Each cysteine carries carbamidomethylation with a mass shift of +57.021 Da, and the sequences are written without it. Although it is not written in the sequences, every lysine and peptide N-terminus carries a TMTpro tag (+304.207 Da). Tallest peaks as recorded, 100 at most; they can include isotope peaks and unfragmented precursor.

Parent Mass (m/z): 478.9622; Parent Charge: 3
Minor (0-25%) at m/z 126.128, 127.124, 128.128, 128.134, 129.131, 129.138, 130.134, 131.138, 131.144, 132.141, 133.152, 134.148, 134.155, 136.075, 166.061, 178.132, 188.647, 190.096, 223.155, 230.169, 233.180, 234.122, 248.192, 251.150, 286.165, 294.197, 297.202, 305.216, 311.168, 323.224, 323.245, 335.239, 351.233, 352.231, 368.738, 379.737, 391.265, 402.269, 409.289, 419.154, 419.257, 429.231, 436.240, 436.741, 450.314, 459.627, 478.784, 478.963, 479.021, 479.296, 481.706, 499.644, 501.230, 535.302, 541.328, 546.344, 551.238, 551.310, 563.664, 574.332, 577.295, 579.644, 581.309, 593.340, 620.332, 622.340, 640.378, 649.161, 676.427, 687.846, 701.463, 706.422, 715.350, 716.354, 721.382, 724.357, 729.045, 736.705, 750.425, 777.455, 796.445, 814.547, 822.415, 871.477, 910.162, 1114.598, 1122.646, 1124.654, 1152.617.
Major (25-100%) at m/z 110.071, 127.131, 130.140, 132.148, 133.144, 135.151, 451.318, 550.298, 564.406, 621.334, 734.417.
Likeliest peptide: NMALHLK
Probability: 99%
PTMs: only the fixed ones
Elemental formula: C52[13C]14H113N13[15N]4O15S
Calculated mass: 1433.8674 Da
Mass error: -1.8 ppm
Matched intensity: 80%
Backbone bonds with an ion: 6 of 6
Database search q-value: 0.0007
From protein: Girdin (CCDC88A, Q3V6T2)
Position in protein: 192-198
Species: Homo sapiens
Order not shown by the fragments: none
Identified fragments: 110.07 -> imm H, 126.13 -> tag reporter, 127.12 -> tag reporter, 127.13 -> tag reporter, 128.13 -> tag reporter, 128.13 -> tag reporter, 129.13 -> tag reporter, 129.14 -> tag reporter, 130.13 -> tag reporter, 130.14 -> tag reporter, 131.14 -> tag reporter, 131.14 -> tag reporter, 132.14 -> tag reporter, 132.15 -> tag reporter, 133.14 -> tag reporter, 133.15 -> tag reporter, 134.15 -> tag reporter, 134.16 -> tag reporter, 135.15 -> tag reporter, 223.16 -> int. LH-28, 251.15 -> int. LH, 305.22 -> intact tag, 351.23 -> y3^2, 391.27 -> a1, 419.26 -> b1, 436.24 -> b5^2, 436.74 -> b5^2+i, 451.32 -> y1, 478.96 -> prec^3, 479.30 -> prec^3+i, 550.30 -> b2, 564.41 -> y2, 593.34 -> a3, 621.33 -> b3, 622.34 -> b3+i, 701.46 -> y3, 706.42 -> a4, 734.42 -> b4, 814.55 -> y4, 871.48 -> b5

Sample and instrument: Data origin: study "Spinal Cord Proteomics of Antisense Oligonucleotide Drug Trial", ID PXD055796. The sample material stems from Homo sapiens. Sample conditions: run type: fraction series; material: spinal cord tissue; extract: high-pH reversed-phase peptide fraction; fraction: 24. Proteins were proteolysed with trypsin. For these measurements the instrument was Orbitrap Astral and fragmentation was done by HCD.